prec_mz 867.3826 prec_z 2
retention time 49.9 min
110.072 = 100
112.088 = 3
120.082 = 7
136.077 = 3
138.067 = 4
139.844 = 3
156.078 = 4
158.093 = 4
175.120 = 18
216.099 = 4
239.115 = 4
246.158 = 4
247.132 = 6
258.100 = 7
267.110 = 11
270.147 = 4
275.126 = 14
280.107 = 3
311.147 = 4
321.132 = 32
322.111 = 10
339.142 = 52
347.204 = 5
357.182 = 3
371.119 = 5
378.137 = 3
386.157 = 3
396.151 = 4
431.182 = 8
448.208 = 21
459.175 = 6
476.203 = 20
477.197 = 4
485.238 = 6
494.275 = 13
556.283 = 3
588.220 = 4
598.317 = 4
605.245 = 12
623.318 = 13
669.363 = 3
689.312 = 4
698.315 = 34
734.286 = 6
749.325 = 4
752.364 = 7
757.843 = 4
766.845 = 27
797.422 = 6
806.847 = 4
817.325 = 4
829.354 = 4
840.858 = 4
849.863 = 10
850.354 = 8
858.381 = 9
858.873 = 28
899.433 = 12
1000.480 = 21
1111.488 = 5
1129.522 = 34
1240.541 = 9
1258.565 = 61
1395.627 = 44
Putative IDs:
* SNHHEETFEEFTAR (confidence 99%)
Theoretical neutral mass: 1732.7441 Da
Error: +3.8 ppm
Matched intensity: 82%
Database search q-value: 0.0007
Protein match: Cytochrome c oxidase subunit 6, mitochondrial (COX6, A0A1D8PH08)
Neutral mass: 1732.751 Da
Fragment matches: 175.12 is y1, 246.16 is y2, 347.20 is y3, 494.28 is y4, 623.32 is y5, 752.36 is y6, 899.43 is y7, 1000.48 is y8, 1129.52 is y9, 1258.57 is y10, 1395.63 is y11, 698.32 is y11 2+, 766.85 is y12 2+, 339.14 is b3, 476.20 is b4, 605.25 is b5, 734.29 is b6, 158.09 is y1-NH3, 689.31 is y11-H2O 2+, 757.84 is y12-H2O 2+, 321.13 is b3-H2O, 459.18 is b4-NH3, 588.22 is b5-NH3, 817.33 is b7-H2O, 311.15 is a3, 448.21 is a4, 858.38 is precursor-H2O 2+, 858.87 is precursor-NH3 2+, 239.12 is int. HE-CO, 247.13 is int. HH-CO, 267.11 is int. HE, 275.13 is int. HH, 396.15 is int. HEE, 110.07 is Imm-H, 112.09 is Imm-R-NH3, 120.08 is Imm-F

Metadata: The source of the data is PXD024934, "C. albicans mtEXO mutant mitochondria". Biological source: Candida albicans. Sample conditions: material: isolated mitochondria; extract: FASP trypsin digest. Protein cleavage by trypsin. Instrument and fragmentation method: LTQ Orbitrap Elite, HCD.